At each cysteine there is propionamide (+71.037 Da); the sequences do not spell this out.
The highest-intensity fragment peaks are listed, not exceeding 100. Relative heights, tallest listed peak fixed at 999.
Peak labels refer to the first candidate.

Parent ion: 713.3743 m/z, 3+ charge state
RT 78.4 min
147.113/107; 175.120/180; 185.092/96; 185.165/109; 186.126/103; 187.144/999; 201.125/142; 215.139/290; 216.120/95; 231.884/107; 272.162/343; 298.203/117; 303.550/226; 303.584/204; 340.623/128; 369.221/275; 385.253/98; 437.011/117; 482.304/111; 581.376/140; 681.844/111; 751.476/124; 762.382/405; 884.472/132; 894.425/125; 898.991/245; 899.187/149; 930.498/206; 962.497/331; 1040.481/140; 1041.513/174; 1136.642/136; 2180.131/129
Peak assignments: 175.120 (y_1) | 187.144 (a_2) | 215.139 (b_2) | 272.162 (b_3) | 369.221 (y_3) | 482.304 (y_4) | 581.376 (y_5) | 751.476 (y_7) | 930.498 (y_18-CH4SO++) | 962.497 (y_18++) | 1136.642 (y_11)
Proposed peptide: TIGVM(+15.99)TM(+15.99)VHGDNVGLVLPPR
P(correct): 90%
Competing matches: none
PTMs: oxidation on M5 and oxidation on M7
Formula: C92H156N26O28S2
Mass error: -0.6 ppm
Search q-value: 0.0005
Source protein: Bifunctional glutamate/proline--tRNA ligase (EPRS1, A0AAA9TMZ2)
Protein positions: 1285-1304
Residues whose order the peaks leave open: T1-I2, V4-H9, G10-V13, G14-L15

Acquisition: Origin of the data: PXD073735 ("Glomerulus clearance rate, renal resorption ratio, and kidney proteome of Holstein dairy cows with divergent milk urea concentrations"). Source species: Bos taurus. Conditions of this sample: strain: German Holstein; material: kidney cortex and medulla; medium: total mixed ration, 15% crude protein. Digestion enzyme: trypsin. Run on Q Exactive HF.